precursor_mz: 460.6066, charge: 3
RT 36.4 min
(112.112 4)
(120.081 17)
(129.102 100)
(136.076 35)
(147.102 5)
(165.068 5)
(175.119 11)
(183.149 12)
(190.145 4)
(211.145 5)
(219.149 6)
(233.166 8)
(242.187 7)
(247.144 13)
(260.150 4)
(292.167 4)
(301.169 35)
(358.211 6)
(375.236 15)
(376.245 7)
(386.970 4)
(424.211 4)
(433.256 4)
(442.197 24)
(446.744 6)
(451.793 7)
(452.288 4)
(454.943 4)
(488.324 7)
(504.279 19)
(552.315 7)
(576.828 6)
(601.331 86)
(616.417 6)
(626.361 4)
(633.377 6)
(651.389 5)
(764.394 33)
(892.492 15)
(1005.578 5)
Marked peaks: 601.331 is y5 | 136.076 is Imm-Y | 301.169 is y5++ | 764.394 is y6 | 504.279 is y4 | 120.081 is Imm-F | 375.236 is b3 | 892.492 is y7 | 247.144 is internal VF | 175.119 is y1 | 242.187 is internal LK | 552.315 is internal FLKY | 488.324 is b4 | 446.744 is y7++ | 576.828 is y9++ | 358.211 is b3-NH3 | 219.149 is internal VF-CO | 616.417 is b5 | 211.145 is b2-NH3 | 1005.578 is b8 | 292.167 is y5-H2O++ | 626.361 is y10++
Possible peptides:
1. KVFLKYPESLR 99%
Modifications: none | Precursor mass error: +0.5 ppm | Bond coverage: 9 of 10 | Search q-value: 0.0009 | Species: Homo sapiens | Precursor neutral mass: 1378.798 Da

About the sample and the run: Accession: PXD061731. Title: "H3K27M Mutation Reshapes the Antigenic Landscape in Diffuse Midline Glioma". Species sampled: Homo sapiens. Recorded for this sample: strain: BT245; material: cells; genotype: H3K27M mutant (parental); health: diffuse midline glioma, H3K27-altered; treatment: untreated; medium: tumour stem medium; extract: HLA class I immunoprecipitation (W6/32). The peptides went into the measurement without being digested by a protease. Instrument and fragmentation method: Orbitrap Exploris 480, HCD.